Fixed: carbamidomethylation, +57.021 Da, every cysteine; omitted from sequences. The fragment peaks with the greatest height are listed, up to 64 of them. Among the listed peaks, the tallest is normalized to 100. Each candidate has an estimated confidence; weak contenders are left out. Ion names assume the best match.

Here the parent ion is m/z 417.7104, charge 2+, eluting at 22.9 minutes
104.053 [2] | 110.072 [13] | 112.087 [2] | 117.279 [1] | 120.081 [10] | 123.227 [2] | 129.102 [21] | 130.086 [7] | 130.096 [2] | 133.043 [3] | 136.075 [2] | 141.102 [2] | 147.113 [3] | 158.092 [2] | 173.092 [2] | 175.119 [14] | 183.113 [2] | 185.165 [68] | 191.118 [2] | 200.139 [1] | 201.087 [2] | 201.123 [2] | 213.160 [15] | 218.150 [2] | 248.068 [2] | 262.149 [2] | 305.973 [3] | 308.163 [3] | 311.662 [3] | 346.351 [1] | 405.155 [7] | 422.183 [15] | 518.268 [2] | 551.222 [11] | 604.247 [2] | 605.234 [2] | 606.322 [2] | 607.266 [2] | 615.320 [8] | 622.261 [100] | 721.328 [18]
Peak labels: 175.119 = y1; 262.149 = y2; 422.183 = y3; 551.222 = y4; 622.261 = y5; 721.328 = y6; 213.160 = b2; 158.092 = y1-NH3; 405.155 = y3-NH3; 604.247 = y5-H2O; 605.234 = y5-NH3; 185.165 = a2; 173.092 = int. AE-CO; 201.087 = int. AE; 248.068 = int. CS; 112.087 = imm. R-NH3; 133.043 = imm. C(cam)
Potential peptides:
  LVAECSR (confidence 99%)
Modified residues: only the fixed ones; Calculated mass: 833.4065 Da; Share of listed intensity explained: 74%; Neutral mass: 833.406 Da

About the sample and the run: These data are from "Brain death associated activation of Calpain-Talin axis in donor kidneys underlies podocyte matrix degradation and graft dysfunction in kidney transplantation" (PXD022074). The sample was obtained from Homo sapiens. Recorded for this sample: run type: fraction series; material: kidney cortex biopsy, pooled; fraction: gel slice 15. Peptides were produced with trypsin as the protease. The mass spectrometer used for acquisition was Q Exactive HF.